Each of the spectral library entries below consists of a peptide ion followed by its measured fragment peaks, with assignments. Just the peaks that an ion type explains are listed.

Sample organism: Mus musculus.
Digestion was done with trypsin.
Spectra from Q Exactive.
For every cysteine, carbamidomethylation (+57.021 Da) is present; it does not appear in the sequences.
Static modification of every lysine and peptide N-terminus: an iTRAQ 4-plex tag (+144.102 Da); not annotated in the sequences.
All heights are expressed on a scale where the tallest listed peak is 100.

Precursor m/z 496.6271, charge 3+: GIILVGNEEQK
102.055 14 imm E
145.108 28 whole tag
172.072 6 internal GN
202.130 8 b1
287.220 12 a2
291.215 81 y1
315.215 45 b2
400.304 18 a3
401.263 12 y2-H2O
402.247 39 y2-NH3
419.274 19 y2
428.299 100 b3
513.388 11 a4
530.306 31 y3-H2O
541.383 67 b4
548.317 16 y3
640.452 8 b5
659.350 7 y4-H2O
677.359 8 y4
697.474 7 b6
848.425 7 y6
Chance of being right: 99%

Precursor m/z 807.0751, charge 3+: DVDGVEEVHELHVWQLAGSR
102.055 7 imm E
110.071 100 imm H
145.108 8 whole tag
158.092 7 y1-NH3
159.092 12 imm W
175.119 19 y1
209.140 14 internal VH-CO
237.134 15 internal VH
239.114 9 internal HE-CO
249.098 6 internal HE-H2O
251.150 11 internal LH
259.092 8 internal EE
260.136 42 b1
267.109 19 internal HE
272.124 6 internal VDG
302.146 7 y3-NH3
315.145 13 internal WQ
319.173 9 y3
331.210 8 a2
350.218 7 internal LHV
359.204 11 b2
362.182 15 internal HEL-H2O
366.177 12 internal EVH
373.183 6 y4-NH3
380.192 15 internal HEL
390.209 12 y4
414.214 6 internal VWQ
474.232 50 b3
495.219 5 internal EEVH
503.294 18 y5
531.253 38 b4
562.771 24 b9++
602.327 18 a5
614.332 7 y6-NH3
627.292 39 b10++
630.321 39 b5
631.350 18 y6
683.834 10 b11++
716.876 5 y12++
752.363 7 b12++
759.365 42 b6
817.432 79 y7
860.413 7 a7
888.407 74 b7
916.500 56 y8
959.479 5 a8
987.475 38 b8
1053.559 51 y9
1166.642 30 y10
1253.578 5 b10
1295.684 21 y11
1432.745 11 y12
Chance of being right: 99%